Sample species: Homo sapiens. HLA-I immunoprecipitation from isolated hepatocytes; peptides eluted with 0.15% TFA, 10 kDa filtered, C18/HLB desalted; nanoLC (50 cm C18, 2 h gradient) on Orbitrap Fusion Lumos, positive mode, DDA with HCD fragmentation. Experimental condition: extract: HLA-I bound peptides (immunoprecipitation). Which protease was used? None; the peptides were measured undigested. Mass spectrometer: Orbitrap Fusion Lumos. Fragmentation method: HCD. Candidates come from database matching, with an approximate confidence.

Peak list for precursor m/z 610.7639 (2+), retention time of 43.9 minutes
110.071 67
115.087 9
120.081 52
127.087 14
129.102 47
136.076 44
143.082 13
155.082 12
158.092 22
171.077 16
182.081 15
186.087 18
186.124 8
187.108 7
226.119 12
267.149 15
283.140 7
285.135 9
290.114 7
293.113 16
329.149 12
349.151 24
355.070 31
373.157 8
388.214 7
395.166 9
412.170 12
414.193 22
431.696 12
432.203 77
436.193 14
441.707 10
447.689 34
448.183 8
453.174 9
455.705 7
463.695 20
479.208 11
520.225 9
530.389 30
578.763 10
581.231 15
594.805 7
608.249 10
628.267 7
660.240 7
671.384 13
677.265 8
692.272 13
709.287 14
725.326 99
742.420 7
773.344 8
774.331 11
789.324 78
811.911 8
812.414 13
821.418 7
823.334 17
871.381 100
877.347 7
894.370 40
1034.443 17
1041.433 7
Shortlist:
- FFHPPM(ox)HEY	high, 99%
Molecular formula: C59H73N13O14S; Monoisotopic mass: 1219.5121 Da; Backbone bonds with an ion: 6 of 8; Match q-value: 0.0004; Order taken from the database: P5-M6
What each peak is: 182.081 = y1; 448.183 = y3; 692.272 = y5; 789.324 = y6; 395.166 = y6²⁺; 463.695 = y7²⁺; 432.203 = b3; 773.344 = b6; 455.705 = b7²⁺; 520.225 = b8²⁺; 293.113 = y2-H2O; 725.326 = y6-CH4SO; 431.696 = y7-CH4SO²⁺; 414.193 = b3-H2O; 267.149 = a2; 578.763 = precursor-CH4SO²⁺; 479.208 = int HPPM(ox); 608.249 = int PPM(ox)HE; 110.071 = imm(H); 120.081 = imm(F); 136.076 = imm(Y)